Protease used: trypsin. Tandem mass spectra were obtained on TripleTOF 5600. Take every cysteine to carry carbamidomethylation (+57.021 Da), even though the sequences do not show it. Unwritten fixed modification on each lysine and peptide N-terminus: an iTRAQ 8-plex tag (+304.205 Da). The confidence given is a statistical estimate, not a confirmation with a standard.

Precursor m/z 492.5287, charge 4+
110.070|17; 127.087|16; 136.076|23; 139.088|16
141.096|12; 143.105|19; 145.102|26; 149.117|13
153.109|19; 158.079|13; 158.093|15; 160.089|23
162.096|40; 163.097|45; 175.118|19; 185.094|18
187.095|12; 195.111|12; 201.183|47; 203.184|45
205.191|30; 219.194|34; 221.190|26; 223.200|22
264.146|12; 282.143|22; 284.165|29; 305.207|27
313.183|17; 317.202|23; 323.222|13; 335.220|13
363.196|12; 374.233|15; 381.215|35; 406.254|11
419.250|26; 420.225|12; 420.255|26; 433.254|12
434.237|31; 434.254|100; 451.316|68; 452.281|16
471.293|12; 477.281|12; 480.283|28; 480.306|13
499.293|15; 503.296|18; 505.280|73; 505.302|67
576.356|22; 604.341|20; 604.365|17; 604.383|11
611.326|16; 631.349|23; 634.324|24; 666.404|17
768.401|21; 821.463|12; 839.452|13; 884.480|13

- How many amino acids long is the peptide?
  Number of residues: 13.

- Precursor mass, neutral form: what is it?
  The neutral mass is 1966.086 Da, from (m/z − 1.00728) × 4.

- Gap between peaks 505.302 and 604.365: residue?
  Difference 99.063, in line with valine (V) (residue mass 99.068).

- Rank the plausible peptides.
  EAVPPSVVMSSQK
Reliability: probable, 95%

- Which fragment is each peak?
  b1 (434.254), y1 (451.316), b2 (505.302), internal VPPS (381.215), y5-NH3++ (434.237), internal PPSVV (480.283), internal PPS (282.143), a3 (576.356), b3 (604.365), y3 (666.404), y5 (884.480), a1 (406.254)

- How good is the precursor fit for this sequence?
  Calculation gives m/z 492.5327, hence an error of -8.2 ppm.

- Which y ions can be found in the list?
  y1, y3 and y5.

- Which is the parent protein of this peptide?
  NADH dehydrogenase [ubiquinone] 1 alpha subcomplex subunit 7 (A0ABI8ASK4), residues 62 to 74 (not unique: other genes encoding it, 2).

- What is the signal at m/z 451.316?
  The peak at m/z 451.316 is y1: the last residue (K), charge 1+.